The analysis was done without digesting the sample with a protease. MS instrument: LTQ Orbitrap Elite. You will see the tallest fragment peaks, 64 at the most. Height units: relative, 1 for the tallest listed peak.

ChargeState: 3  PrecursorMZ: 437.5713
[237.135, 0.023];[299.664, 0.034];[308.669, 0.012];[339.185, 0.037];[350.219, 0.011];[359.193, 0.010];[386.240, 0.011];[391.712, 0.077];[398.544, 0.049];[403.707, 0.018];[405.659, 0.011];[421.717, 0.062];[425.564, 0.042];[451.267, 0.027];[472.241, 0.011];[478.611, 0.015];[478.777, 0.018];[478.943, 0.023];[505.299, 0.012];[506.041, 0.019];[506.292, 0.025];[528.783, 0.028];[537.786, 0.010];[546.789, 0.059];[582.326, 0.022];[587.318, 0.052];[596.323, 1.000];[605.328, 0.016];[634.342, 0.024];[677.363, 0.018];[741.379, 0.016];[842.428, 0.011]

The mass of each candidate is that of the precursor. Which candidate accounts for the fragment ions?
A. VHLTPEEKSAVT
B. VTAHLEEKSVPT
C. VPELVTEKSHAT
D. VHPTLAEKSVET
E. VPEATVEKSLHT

Option: A; peptide: VHLTPEEKSAVT.

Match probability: 0.99
Marked peaks:
mz,ion
237.135,b2+
308.669,y6-H2O++
339.185,b6++
350.219,b3+
359.193,y4-H2O+
386.240,int(KSAV)
403.707,b7++
421.717,y8-H2O++
451.267,b4+
472.241,y9-H2O++
505.299,y5+
528.783,y10-H2O++
537.786,y10++
546.789,b10++
587.318,b11-H2O++
596.323,b11++
634.342,y6+
677.363,b6+
842.428,y8-H2O+